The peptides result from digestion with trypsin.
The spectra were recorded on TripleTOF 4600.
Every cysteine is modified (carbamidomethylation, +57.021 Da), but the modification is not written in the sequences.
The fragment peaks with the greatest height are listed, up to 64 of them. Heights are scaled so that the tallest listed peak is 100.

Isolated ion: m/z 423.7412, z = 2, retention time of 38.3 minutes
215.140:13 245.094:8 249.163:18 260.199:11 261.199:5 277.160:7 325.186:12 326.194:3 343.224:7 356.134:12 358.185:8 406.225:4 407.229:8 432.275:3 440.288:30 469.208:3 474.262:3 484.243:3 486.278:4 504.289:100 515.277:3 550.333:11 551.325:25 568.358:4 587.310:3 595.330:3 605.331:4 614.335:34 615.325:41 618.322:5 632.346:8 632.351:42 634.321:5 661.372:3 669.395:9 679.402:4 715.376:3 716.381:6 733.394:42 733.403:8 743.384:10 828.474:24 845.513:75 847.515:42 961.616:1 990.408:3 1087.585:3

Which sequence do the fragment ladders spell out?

Given a precursor m/z of 423.7412 and a charge of 2+, the neutral mass equals 845.468 Da.

y series | from C-terminus | start H2O + H+ (19.018):
y2 260.199: +241.181 = a gap, perhaps K + L/I
y3 407.229: +147.030 = M(+15.99)
y4 504.289: +97.060 = P
y5 632.346: +128.057 = Q
y6 733.394: +101.048 = T
MH+ exceeds the last y ion by 113.08, corresponding to L/I

These singly charged ions give only part of the sequence: LTQPM(ox)[gap 241.181]. Any L could be I.

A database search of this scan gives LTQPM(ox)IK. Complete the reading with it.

IK accounts for the 241.181 gap (calc. 241.179).
The whole peptide comes to 845.468 Da, against 845.468 measured.

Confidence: 0.99
Annotation:
* 215.140 = b2
* 260.199 = y2
* 325.186 = b3-H2O
* 407.229 = y3
* 440.288 = y4-CH4SO
* 486.278 = y4-H2O
* 504.289 = y4
* 615.325 = y5-NH3
* 632.346 = y5
* 669.395 = y6-CH4SO
* 715.376 = y6-H2O
* 733.394 = y6